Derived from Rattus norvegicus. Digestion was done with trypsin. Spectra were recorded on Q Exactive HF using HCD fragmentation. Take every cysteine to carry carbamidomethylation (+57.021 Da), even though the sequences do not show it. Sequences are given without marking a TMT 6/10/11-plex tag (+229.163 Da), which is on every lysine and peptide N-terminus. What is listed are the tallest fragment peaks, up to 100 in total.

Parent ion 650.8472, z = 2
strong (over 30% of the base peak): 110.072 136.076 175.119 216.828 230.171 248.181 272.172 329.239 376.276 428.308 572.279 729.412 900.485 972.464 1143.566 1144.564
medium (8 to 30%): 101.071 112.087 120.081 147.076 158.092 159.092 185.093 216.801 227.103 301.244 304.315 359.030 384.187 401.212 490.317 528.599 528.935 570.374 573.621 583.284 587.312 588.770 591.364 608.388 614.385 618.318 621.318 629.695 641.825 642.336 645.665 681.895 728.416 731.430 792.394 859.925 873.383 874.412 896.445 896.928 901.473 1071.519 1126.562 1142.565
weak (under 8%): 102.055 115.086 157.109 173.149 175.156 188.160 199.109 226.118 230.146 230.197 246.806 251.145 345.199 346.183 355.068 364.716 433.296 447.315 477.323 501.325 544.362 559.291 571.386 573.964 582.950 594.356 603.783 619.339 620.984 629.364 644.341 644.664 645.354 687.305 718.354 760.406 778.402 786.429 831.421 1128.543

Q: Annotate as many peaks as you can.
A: 230.171: intact tag, 572.279: y(5), 175.119: y(1), 729.412: b(4), 329.239: b(1), 972.464: y(8), 900.485: b(6), 428.308: b(2), 384.187: y(3)-NH3, 301.244: a(1), 873.383: y(7), 159.092: imm(W), 1126.562: b(8), 642.336: precursor-NH3++, 401.212: y(3), 158.092: y(1)-NH3, 112.087: imm(R-NH3), 614.385: b(3), 786.429: b(5), 102.055: imm(E), 687.305: y(6), 157.109: y(1)-H2O

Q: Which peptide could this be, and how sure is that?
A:
* VVWDGNPER, firm

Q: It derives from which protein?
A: Myelin protein zero-like 2 (Mpzl3, A0A8I6B1H0), residues 138 to 146 (shared; other genes: 1).